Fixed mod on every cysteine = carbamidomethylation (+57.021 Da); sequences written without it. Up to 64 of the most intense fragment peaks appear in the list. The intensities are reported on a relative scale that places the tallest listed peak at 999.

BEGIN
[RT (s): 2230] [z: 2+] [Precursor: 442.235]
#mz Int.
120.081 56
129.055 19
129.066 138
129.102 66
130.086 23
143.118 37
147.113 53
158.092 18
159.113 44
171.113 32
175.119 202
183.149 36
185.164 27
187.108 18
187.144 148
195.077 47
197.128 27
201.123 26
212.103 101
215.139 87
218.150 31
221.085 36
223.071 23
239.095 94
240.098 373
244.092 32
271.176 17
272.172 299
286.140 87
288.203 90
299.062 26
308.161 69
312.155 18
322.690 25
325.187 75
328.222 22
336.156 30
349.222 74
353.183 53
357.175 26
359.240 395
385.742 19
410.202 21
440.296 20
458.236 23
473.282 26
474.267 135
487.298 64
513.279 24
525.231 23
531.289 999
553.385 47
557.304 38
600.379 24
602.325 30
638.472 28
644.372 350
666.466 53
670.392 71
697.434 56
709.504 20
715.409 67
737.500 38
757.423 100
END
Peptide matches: {"[Gln->pyro-Glu]-QQIGDAIR": 0.99}
PTMs: cyclisation to pyroglutamate on the N-terminus
Protein: Serine/threonine-protein kinase PLK2 (PLK2, Q9NYY3)
Taxon: Homo sapiens
Residues the ladder does not order: Q1-Q2
Peak assignments: 143.118 (int(IG-CO)); 158.092 (y1-NH3+); 171.113 (int(IG)); 175.119 (y1+); 212.103 (a2+); 223.071 (b2-NH3+); 240.098 (b2+); 244.092 (int(GDA)); 271.176 (y2-NH3+); 286.140 (int(IGD)); 288.203 (y2+); 322.690 (y6++); 325.187 (a3+); 336.156 (b3-NH3+); 353.183 (b3+); 357.175 (int(IGDA)); 359.240 (y3+); 410.202 (b4+); 474.267 (y4+); 513.279 (y5-H2O+); 525.231 (b5+); 531.289 (y5+); 644.372 (y6+)

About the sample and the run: The sample was obtained from Homo sapiens. The digesting enzyme was trypsin. The data were collected using HCD fragmentation.